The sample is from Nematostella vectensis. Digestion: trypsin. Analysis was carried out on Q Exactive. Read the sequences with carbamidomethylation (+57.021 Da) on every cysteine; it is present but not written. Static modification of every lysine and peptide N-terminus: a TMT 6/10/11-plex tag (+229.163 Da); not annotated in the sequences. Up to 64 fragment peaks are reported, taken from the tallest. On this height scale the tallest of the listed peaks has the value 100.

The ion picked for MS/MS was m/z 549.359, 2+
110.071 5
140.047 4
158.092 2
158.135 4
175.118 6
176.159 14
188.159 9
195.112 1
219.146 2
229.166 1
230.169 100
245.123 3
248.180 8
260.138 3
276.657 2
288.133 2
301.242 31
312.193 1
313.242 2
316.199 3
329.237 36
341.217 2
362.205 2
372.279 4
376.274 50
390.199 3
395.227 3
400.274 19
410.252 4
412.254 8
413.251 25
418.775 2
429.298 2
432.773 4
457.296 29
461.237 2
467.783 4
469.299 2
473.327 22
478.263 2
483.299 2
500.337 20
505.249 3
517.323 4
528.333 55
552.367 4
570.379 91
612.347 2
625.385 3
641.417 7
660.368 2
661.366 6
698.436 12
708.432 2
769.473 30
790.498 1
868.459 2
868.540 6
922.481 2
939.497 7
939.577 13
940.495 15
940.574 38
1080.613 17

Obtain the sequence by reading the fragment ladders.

The precursor has m/z 549.359 and charge 2+, which gives a neutral mass of 1096.703 Da.

With water plus a proton (19.018) as the starting point, the y ladder from the C-terminus reads:
y1 376.274: +357.256 = K(+229.16)
y2 473.327: +97.053 = P
y3 570.379: +97.052 = P
y4 641.417: +71.038 = A
y5 698.436: +57.019 = G
y6 769.473: +71.037 = A
Interval from the last y ion to the full peptide (MH+): 328.24 = V with the terminal +229.16

Take a proton (1.007) as the start and read the b series from the N-terminus:
b1 329.237: +328.230 = V with the terminal +229.16
b2 400.274: +71.037 = A
b3 457.296: +57.022 = G
b4 528.333: +71.037 = A
b5 625.385: +97.052 = P
Gap from the last b ion to MH+ - H2O: 454.32 = a gap that may be K(+229.16) + P (this step gives no order)

The matched peptide reads VAGAPPK and has a calculated mass of 1096.701 Da.

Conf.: very strong
Peaks accounted for: 230.169 -> cleaved tag | 570.379 -> y3 | 528.333 -> b4 | 376.274 -> y1 | 329.237 -> b1 | 301.242 -> a1 | 769.473 -> y6 | 457.296 -> b3 | 473.327 -> y2 | 500.337 -> a4 | 400.274 -> b2 | 698.436 -> y5 | 641.417 -> y4 | 552.367 -> y3-H2O | 372.279 -> a2 | 625.385 -> b5 | 429.298 -> a3 | 195.112 -> internal PP